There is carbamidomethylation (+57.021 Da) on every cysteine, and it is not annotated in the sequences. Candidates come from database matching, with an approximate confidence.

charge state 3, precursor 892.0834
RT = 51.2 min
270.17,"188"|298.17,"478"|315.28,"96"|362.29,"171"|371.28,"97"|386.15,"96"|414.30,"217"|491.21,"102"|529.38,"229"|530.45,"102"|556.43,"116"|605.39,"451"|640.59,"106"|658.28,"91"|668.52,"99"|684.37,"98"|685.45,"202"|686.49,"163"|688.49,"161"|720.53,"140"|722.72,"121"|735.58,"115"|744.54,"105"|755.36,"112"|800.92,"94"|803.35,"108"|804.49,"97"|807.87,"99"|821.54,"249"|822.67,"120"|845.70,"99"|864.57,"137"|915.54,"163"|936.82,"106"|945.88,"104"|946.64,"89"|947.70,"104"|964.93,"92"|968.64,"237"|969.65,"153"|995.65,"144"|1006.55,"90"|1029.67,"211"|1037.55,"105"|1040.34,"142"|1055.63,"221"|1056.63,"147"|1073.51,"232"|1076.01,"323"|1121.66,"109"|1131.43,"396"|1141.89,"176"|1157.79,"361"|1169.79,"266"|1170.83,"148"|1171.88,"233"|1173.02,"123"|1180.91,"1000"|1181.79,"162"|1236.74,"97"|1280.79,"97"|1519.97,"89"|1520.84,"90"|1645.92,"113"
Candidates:
- WKVDGVTQN(deam)SNFQNSFTDQDSKK - tentative, 55%
- WKVDGVTQNSN(deam)FQNSFTDQDSKK - speculative, 20%
- WKVDGVTQ(deam)NSNFQNSFTDQDSKK - speculative, 15%
- WKVDGVTQNSNFQN(deam)SFTDQDSKK - speculative, 5%
The peaks do not settle the modification site.
From protein: Ig-like domain-containing protein (JEQ12_013893, A0A836A6X3); Location: 47-69; Observed mass: 2673.228 Da
Peak labels for the leading candidate:
| m/z | ion |
|---|---|
| 298.17 | b2-NH3 |
| 315.28 | b2 |
| 362.29 | y3 |
| 414.30 | b3 |
| 529.38 | b4 |
| 530.45 | b4 isotope |
| 605.39 | y5 |
| 640.59 | y11-H2O++ |
| 668.52 | b6-NH3 |
| 685.45 | b6 |
| 720.53 | y6 |
| 744.54 | b13-H2O++ |
| 821.54 | y7 |
| 822.67 | y7 isotope |
| 968.64 | y8 |
| 969.65 | y8 isotope |
| 995.65 | y17++ |
| 1029.67 | b9 |
| 1037.55 | y9-H2O |
| 1055.63 | y9 |
| 1056.63 | y9 isotope |
| 1073.51 | y19++ |
| 1131.43 | y20++ |
| 1169.79 | y10 |
| 1170.83 | y10 isotope |
| 1180.91 | y21++ |
| 1645.92 | y14 |

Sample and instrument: The analysed material came from Ovis aries. Recorded for this sample: strain: Ile-de-France; material: granulosa cells from preovulatory follicles; fraction: gel band 3. Digested with trypsin. The instrument used was LTQ Orbitrap Velos. The fragment scans are low resolution (about ±0.5 m/z).